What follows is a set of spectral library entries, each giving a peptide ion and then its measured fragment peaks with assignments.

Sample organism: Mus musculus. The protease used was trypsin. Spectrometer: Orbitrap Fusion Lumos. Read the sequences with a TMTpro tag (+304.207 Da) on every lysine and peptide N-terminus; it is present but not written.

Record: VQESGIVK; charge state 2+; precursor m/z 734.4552
110.071	5	?
113.942	2	?
122.421	3	?
136.076	3	?
144.609	3	?
149.757	3	?
152.590	3	?
153.151	3	?
158.092	4	?
172.408	4	?
173.150	6	?
175.119	19	?
179.169	4	?
190.712	4	?
195.247	3	?
226.625	3	?
230.170	45	?
232.177	14	?
234.063	3	?
248.193	4	?
270.145	4	?
304.229	6	?
305.214	46	intact tag
321.208	4	?
323.225	12	?
376.288	35	a1
388.288	14	?
392.248	7	?
404.283	75	b1
418.299	5	?
433.274	10	?
451.320	100	y1
470.222	6	?
504.350	5	a2
507.274	24	?
511.215	4	?
520.307	5	?
532.342	31	b2
538.352	5	?
540.430	4	?
550.389	44	y2
604.339	9	?
617.134	4	?
620.357	13	?
623.319	4	?
624.853	4	?
633.390	13	a3
653.376	6	?
661.383	38	b3
663.468	8	y3
675.413	5	?
703.405	6	?
720.350	7	?
720.495	14	y4
748.417	22	b4
764.409	5	?
805.437	37	b5
807.526	33	y5
811.425	4	?
816.493	5	?
861.465	6	?
878.459	5	?
884.490	5	?
890.526	23	a6
918.521	52	b6
926.147	5	?
936.569	19	y6
979.490	17	?
1017.590	48	b7
1035.499	16	?
1035.608	5	?
1038.605	8	?
1047.601	14	y7-17
1064.628	25	y7
1071.529	4	?
1079.542	4	?
1081.042	6	?
1163.696	14	?
1235.733	6	?
1238.740	16	?
1291.758	6	?
1293.757	9	?
1306.769	35	?
1307.603	6	?
1307.770	80	?
1312.620	5	?
1396.739	5	?
1449.885	9	?
P(correct): 99%